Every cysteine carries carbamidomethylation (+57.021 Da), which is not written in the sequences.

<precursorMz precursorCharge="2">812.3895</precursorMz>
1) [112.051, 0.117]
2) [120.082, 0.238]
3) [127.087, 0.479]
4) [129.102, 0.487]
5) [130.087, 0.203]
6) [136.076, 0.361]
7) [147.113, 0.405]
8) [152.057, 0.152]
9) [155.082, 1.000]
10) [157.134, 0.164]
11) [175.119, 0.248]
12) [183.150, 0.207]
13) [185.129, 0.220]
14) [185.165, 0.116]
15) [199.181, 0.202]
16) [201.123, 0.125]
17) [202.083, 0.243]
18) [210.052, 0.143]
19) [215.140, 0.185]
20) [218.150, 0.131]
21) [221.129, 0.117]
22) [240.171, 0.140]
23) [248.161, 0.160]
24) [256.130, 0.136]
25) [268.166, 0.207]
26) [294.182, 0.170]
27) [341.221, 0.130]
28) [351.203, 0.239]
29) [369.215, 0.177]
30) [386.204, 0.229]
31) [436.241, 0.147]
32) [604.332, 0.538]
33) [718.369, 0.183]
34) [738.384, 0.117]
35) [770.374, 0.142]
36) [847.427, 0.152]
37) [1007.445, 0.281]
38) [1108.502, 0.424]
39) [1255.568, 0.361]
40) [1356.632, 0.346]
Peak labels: 155.082: b2 | 604.332: y6 | 129.102: y1-H2O | 127.087: a2 | 1108.502: y10 | 147.113: y1 | 1255.568: y11 | 1007.445: y9 | 351.203: b4-H2O | 120.082: immonium F | 268.166: b3 | 130.087: y1-NH3 | 215.140: internal LT | 718.369: y7 | 369.215: b4 | 248.161: y2 | 847.427: y8 | 436.241: y4 | 240.171: a3 | 256.130: internal PAS | 341.221: a4
Candidate: GPLTFTCENPASTTK, 99%
Modifications: only the fixed ones | Precursor error: +2.1 ppm | Share of listed intensity explained: 64% | Cleavages seen: 11 of 14 | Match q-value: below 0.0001 | Protein match: Probable ATP-dependent RNA helicase spindle-E (ythc-2, Q20644) | Residues: 525-539 | Species: Caenorhabditis elegans

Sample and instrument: Species listed for the study: Caenorhabditis elegans and Homo sapiens. Cleavage enzyme: trypsin. The measurements used Q Exactive HF as the mass spectrometer and HCD for fragmentation.